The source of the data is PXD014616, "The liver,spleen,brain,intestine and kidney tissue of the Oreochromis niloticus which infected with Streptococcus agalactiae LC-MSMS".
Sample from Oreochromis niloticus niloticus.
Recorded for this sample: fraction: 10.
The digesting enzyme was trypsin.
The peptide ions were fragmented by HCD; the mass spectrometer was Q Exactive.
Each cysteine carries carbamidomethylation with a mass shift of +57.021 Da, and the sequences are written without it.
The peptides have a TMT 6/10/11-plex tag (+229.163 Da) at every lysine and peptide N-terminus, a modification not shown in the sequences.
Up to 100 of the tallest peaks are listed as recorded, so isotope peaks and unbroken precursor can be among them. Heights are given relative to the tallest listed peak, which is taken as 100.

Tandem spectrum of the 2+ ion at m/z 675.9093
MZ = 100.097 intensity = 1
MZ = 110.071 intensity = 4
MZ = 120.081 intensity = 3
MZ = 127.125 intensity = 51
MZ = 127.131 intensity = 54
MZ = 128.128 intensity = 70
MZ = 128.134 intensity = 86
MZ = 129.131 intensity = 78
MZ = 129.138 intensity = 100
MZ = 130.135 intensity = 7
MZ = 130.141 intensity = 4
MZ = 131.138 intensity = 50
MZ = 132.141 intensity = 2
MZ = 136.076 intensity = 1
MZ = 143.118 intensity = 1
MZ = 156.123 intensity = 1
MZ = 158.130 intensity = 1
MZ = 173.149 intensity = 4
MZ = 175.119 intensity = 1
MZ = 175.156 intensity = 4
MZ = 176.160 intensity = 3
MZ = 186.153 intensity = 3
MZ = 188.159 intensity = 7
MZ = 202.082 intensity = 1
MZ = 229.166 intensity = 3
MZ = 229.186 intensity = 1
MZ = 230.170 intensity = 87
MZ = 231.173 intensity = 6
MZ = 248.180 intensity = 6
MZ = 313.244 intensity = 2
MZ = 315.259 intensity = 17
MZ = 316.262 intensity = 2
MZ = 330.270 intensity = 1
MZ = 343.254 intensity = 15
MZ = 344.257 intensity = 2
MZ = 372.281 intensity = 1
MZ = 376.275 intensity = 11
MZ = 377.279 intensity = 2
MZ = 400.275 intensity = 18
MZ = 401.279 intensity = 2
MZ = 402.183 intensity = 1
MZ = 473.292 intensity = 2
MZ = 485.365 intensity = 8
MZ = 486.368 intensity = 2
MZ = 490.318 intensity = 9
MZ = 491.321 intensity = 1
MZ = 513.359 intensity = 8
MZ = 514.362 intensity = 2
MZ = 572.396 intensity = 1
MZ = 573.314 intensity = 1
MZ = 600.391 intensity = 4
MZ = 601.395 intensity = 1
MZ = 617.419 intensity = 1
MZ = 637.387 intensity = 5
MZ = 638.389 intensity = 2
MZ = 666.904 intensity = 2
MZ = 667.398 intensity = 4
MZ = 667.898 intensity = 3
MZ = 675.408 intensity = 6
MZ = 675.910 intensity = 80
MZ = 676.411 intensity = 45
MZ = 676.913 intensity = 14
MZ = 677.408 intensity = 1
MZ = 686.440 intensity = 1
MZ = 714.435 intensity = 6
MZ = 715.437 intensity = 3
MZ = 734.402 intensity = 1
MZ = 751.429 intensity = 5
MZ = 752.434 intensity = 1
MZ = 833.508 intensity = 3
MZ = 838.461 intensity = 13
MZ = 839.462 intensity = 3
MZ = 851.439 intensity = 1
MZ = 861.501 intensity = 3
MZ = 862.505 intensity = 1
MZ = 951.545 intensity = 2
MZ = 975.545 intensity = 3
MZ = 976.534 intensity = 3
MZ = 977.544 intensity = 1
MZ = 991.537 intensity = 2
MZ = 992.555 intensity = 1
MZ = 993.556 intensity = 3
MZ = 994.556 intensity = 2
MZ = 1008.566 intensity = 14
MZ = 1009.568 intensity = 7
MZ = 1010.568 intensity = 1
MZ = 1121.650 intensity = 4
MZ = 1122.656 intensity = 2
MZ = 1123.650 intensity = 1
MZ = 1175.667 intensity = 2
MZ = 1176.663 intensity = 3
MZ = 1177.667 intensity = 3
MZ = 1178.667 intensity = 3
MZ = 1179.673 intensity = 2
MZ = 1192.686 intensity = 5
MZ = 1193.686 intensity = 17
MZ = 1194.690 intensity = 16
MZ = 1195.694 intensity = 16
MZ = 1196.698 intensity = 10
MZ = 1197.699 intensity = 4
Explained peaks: 376.275 is y1 +K, 490.318 is y2 +N, 637.387 is y3 +F, 751.429 is y4 +N, 838.461 is y5 +S, 951.545 is y6 +I, 1008.566 is y7 +G, 343.254 is b1 +I, 400.275 is b2 +G, 513.359 is b3 +I, 600.391 is b4 +S, 714.435 is b5 +N, 861.501 is b6 +F, 975.545 is b7 +N, 473.292 is y2-NH3, 734.402 is y4-NH3, 991.537 is y7-NH3, 315.259 is a1, 372.281 is a2, 485.365 is a3, 572.396 is a4, 686.440 is a5, 833.508 is a6, 666.904 is precursor-H2O++, 667.398 is precursor-NH3++, 675.910 is precursor++, 202.082 is int SN, 120.081 is immonium F, 230.170 is intact tag, 127.125 is tag reporter, 127.131 is tag reporter, 128.128 is tag reporter, 128.134 is tag reporter, 129.131 is tag reporter, 129.138 is tag reporter, 130.135 is tag reporter, 130.141 is tag reporter, 131.138 is tag reporter, 132.141 is tag reporter 13C, 231.173 is intact tag 13C, 316.262 is a1 13C, 344.257 is b1 13C, 377.279 is y1 13C, 401.279 is b2 13C, 486.368 is a3 13C, 491.321 is y2 13C, 514.362 is b3 13C, 601.395 is b4 13C, 638.389 is y3 13C, 667.898 is precursor-NH3++ 13C, 676.411 is precursor++ 13C, 676.913 is precursor++ 13C2, 715.437 is b5 13C, 752.434 is y4 13C, 839.462 is y5 13C, 862.505 is b6 13C, 1009.568 is y7 13C, 1010.568 is y7 13C2
Sequences that fit: {"IGISNFNK": 0.99}
PTMs: only the fixed ones; Monoisotopic mass: 1349.8073 Da; Precursor mass error: -2.4 ppm; Intensity explained: 86%; Bond coverage: 7 of 7; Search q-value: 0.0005; Observed mass: 1349.804 Da; Termini: one end was not made by the enzyme